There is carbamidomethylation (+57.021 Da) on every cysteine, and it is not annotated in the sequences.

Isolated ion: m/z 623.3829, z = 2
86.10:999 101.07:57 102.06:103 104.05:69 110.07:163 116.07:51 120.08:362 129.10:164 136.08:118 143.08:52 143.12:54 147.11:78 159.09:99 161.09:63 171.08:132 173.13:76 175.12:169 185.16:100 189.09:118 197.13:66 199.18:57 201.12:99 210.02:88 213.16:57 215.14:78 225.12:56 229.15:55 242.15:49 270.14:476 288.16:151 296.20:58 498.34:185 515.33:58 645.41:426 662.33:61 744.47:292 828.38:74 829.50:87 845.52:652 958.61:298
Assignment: STVLTVFPILR
How sure: almost certain, 99%
Mods: none
Error: +1.6 ppm
Source protein: Exocyst complex component 7 (EXOC7, Q9UPT5)
Position in protein: 427-437
Species: Homo sapiens
Neutral mass: 1244.751 Da
Residues the ladder does not order: S1-T2, P8-L10
Labelled peaks: [(86.10, "immonium L/I"), (845.52, "y7"), (270.14, "b3-H2O"), (645.41, "y5"), (120.08, "immonium F"), (958.61, "y8"), (744.47, "y6"), (498.34, "y4"), (175.12, "y1"), (288.16, "b3"), (171.08, "b2-H2O"), (189.09, "b2"), (185.16, "int. VL-CO"), (201.12, "int. TV"), (215.14, "int. LT"), (173.13, "int. TV-CO"), (197.13, "int. LT-H2O"), (161.09, "a2"), (213.16, "int. VL")]

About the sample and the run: The sample analysed here came from Homo sapiens. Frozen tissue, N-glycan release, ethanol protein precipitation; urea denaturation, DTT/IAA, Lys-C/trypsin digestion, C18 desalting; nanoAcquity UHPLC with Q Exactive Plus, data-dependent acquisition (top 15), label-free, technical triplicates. The sample: material: lung tissue; clinical group: adjacent non-malignant lung tissue; method: nanoLC-MS/MS, Q Exactive Plus, data-dependent, label-free. MS2 fragmentation method: HCD.